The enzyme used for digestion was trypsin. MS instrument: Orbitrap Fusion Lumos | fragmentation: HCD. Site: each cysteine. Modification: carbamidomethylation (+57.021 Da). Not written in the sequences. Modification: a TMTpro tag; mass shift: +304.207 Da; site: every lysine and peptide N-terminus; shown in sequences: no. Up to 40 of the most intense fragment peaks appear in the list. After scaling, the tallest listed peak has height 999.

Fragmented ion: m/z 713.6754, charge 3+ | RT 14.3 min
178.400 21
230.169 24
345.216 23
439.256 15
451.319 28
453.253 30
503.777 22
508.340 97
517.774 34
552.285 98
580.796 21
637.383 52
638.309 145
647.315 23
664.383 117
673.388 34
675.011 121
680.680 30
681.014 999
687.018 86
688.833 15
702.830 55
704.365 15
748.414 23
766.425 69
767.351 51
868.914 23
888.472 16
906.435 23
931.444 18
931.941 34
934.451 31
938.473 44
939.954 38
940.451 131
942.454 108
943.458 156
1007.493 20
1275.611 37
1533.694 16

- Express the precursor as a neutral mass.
  2138.004 Da; that is (m/z − 1.00728) times 3.

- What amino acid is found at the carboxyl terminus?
  Residue: lysine (K).

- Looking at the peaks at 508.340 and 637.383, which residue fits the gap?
  Difference 129.043, in line with glutamate (E) (residue mass 129.043).

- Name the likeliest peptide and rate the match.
  RVESEES[Phospho]GDEEGK
P(correct): 99%

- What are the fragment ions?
  b(3)^2 at 345.216, y(1) at 451.319, b(5)^2 at 453.253, y(2) at 508.340, b(6)^2 at 517.774, b(7)-H3PO4^2 at 552.285, b(8)-H3PO4^2 at 580.796, y(3) at 637.383, b(9)-H3PO4^2 at 638.309, precursor-H3PO4^3 at 681.014, b(10)-H3PO4^2 at 702.830, y(4)-H2O at 748.414, y(4) at 766.425, b(11)-H3PO4^2 at 767.351, b(5)-NH3 at 888.472, y(6) at 938.473, y(7)-H3PO4 at 1007.493, b(9)-H3PO4 at 1275.611, b(11)-H3PO4 at 1533.694

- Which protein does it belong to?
  Protein phosphatase 1 regulatory subunit 7 (PPP1R7, Q15435), residues 21 to 33.

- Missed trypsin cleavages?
  1 found, after R1.

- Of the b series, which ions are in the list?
  b3, b5 and b6.